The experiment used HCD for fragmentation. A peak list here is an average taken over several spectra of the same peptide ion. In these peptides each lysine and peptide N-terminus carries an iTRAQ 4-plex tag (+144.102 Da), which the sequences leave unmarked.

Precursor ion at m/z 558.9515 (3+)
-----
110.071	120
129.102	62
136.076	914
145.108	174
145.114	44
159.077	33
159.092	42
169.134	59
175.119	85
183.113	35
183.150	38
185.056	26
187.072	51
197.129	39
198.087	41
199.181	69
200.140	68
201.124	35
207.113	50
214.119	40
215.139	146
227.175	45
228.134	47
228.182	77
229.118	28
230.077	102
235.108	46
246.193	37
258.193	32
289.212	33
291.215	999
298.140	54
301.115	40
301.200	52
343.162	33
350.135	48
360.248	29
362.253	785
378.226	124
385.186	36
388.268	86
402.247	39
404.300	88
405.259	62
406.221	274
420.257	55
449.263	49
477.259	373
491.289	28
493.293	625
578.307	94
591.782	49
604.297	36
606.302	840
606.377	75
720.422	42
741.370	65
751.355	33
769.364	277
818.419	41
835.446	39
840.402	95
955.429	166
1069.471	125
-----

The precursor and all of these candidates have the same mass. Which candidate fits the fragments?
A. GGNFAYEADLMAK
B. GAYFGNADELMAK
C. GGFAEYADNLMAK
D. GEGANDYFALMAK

C. Looking at matched b and y ions, we get 6 for A, 5 for B, 13 for C and 5 for D.

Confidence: confident, 99%
Fragment annotation:
291.215  y1
136.076  imm(Y)
606.302  b5
362.253  y2
493.293  y3
477.259  b4
769.364  b6
406.221  b3
145.108  intact tag
955.429  b8
1069.471  b9
378.226  a3
230.077  int(DN)
840.402  b7
578.307  a5
606.377  y4
200.140  int(NL-CO)
741.370  a6
187.072  int(AD)
207.113  int(YA-CO)
449.263  a4
350.135  int(YAD)
228.134  int(NL)
235.108  int(YA)
720.422  y5
818.419  y6-NH3
301.115  int(ADN)
835.446  y6
159.077  int(AD-CO)
751.355  b6-H2O
343.162  int(DNL)